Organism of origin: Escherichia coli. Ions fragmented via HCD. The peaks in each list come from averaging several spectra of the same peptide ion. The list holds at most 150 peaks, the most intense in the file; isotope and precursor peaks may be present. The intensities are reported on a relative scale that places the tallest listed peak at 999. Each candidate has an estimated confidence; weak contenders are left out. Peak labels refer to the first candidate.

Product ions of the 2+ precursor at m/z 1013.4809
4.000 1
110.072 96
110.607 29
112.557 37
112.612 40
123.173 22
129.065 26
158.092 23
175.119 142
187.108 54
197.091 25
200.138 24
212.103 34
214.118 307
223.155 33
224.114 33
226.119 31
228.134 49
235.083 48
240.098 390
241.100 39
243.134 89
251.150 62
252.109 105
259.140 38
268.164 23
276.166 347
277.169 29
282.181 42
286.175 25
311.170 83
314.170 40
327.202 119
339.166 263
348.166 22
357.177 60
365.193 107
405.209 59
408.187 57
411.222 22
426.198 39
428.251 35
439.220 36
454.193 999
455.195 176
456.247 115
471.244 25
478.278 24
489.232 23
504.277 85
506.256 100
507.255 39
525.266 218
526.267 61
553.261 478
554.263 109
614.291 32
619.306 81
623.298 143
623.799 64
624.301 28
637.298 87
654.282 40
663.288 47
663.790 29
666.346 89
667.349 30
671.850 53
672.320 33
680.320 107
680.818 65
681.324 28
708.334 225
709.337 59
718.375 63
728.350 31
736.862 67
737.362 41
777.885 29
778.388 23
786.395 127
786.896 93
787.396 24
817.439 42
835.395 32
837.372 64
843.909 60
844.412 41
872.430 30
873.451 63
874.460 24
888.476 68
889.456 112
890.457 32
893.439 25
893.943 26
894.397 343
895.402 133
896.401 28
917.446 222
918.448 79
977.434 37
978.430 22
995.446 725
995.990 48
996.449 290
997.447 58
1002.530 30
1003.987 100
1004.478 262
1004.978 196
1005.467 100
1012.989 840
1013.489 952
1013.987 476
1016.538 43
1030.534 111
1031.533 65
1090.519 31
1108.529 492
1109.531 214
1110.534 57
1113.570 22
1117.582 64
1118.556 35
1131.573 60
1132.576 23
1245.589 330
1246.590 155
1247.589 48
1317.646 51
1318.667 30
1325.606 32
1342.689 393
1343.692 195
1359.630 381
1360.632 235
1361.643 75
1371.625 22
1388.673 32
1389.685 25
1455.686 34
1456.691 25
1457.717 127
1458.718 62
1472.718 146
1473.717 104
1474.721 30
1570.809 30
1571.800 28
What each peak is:
m/z 175.119: y1 +R
m/z 276.166: y2 +T
m/z 405.209: y3 +E
m/z 506.256: y4 +T
m/z 637.298: y5 +M
m/z 708.334: y6 +A
m/z 837.372: y7 +E
m/z 894.397: y8 +G
m/z 995.446: y9 +T
m/z 1108.529: y10 +L
m/z 1245.589: y11 +H
m/z 623.298: y11++
m/z 240.098: b2 +Q(-17.03)Q
m/z 339.166: b3 +V
m/z 454.193: b4 +D
m/z 553.261: b5 +V
m/z 666.346: b6 +I
m/z 158.092: y1-NH3
m/z 259.140: y2-NH3
m/z 489.232: y4-NH3
m/z 977.434: y9-H2O
m/z 1090.519: y10-H2O
m/z 614.291: y11-H2O++
m/z 1455.686: y13-H2O
m/z 728.350: y13-H2O++
m/z 777.885: y14-H2O++
m/z 835.395: y15-H2O++
m/z 212.103: a2
m/z 311.170: a3
m/z 426.198: a4
m/z 525.266: a5
m/z 1004.478: p-H2O++
m/z 1013.489: p++
m/z 200.138: internal-QV-CO
m/z 223.155: internal-HL-CO
m/z 228.134: internal-QV
m/z 251.150: internal-HL
m/z 314.170: internal-VDV
m/z 110.072: immonium H
m/z 241.100: b2 M+1
m/z 277.169: y2 M+1
m/z 455.195: b4 M+1
m/z 507.255: y4 M+1
m/z 526.267: a5 M+1
m/z 554.263: b5 M+1
m/z 623.799: y11++ M+1
m/z 624.301: y11++ M+2
m/z 667.349: b6 M+1
m/z 709.337: y6 M+1
m/z 778.388: y14-H2O++ M+1
m/z 895.402: y8 M+1
m/z 896.401: y8 M+2
m/z 978.430: y9-H2O M+1
m/z 996.449: y9 M+1
m/z 997.447: y9 M+2
m/z 1004.978: p-H2O++ M+1
m/z 1005.467: p-H2O++ M+2
m/z 1013.987: p++ M+1
m/z 1109.531: y10 M+1
m/z 1110.534: y10 M+2
m/z 1246.590: y11 M+1
m/z 1247.589: y11 M+2
m/z 1456.691: y13-H2O M+1
Rank 1: Q(-17.03)QVDVIN(+0.98)HLTGEAMTETR (prob. 98%)
Chemical formula: C84H136N24O32S
Share of listed intensity explained: 59%
Taxon: Escherichia coli